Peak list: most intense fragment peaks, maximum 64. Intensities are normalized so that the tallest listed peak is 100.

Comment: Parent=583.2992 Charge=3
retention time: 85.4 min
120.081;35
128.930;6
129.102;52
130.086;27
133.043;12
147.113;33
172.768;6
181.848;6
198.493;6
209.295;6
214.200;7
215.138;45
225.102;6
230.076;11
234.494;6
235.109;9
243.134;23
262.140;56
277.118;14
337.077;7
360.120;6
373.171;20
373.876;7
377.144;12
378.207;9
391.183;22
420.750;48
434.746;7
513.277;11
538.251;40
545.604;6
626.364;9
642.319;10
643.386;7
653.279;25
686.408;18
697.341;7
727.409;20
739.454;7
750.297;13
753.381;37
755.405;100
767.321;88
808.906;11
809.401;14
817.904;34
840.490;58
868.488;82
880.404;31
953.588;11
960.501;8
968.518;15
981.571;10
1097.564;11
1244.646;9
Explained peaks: y1 (147.11), y2 (262.14), y3 (391.18), y4 (538.25), y5 (653.28), y6 (767.32), y7 (880.40), y12 2+ (753.38), y13 2+ (817.90), y13 3+ (545.60), b2 (243.13), b6 (755.41), b6 2+ (378.21), b7 (868.49), b7 2+ (434.75), b8 (981.57), y1-H2O (129.10), y1-NH3 (130.09), y3-H2O (373.17), y6-NH3 (750.30), y13-H2O 2+ (808.91), a2 (215.14), a6 (727.41), a7 (840.49), internal-ND (230.08), internal-FE (277.12), internal-NDF (377.14), internal-LREN (513.28), imm. F (120.08), y13-H2O 2+ isotope (809.40)
Putative IDs: {"IELRENLLNDFEDK": "99%"}
Mods: none
Formula: C76H122N20O27
Calculated mass: 1746.8788 Da
Share of listed intensity explained: 79%
Protein match: Sin3 histone deacetylase corepressor complex component SDS3 isoform X1 (LOC113508796, A0A7E5X3A2)
Position in protein: 154-167
Taxon: Trichoplusia ni
Precursor neutral mass: 1746.876 Da
Order not fixed by the main ion series: L3-N6

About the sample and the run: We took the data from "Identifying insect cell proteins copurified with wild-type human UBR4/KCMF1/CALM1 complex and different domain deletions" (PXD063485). The sample derives from Trichoplusia ni. The sample: strain: High Five cells; material: purified recombinant human UBR4/KCMF1/CALM1 complex with copurified insect proteins; extract: HisTrap affinity and size-exclusion purification. Protease used: trypsin. MS/MS on Orbitrap Exploris 480, fragmentation by HCD.